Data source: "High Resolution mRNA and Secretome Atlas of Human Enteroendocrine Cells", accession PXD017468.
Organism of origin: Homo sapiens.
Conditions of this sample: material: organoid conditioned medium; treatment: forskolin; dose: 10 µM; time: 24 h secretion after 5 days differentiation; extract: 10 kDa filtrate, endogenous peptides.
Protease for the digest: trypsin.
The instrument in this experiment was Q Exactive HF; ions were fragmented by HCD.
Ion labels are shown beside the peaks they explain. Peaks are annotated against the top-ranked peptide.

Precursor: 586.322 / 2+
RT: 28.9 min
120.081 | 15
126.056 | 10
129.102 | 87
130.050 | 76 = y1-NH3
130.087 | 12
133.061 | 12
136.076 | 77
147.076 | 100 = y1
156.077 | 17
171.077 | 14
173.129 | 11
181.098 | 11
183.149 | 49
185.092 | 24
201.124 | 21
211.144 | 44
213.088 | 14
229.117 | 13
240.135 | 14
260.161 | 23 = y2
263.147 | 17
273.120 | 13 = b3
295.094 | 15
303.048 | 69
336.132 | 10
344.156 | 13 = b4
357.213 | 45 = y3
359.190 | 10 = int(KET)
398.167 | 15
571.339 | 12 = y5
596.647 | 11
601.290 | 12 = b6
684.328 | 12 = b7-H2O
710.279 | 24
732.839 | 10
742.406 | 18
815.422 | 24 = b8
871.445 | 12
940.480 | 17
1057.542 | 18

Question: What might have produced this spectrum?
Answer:
1. SGQAKETIPLQ	0.99

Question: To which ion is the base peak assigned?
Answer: The identity of the m/z 147.076 peak is y1: the last residue (Q), charge 1+.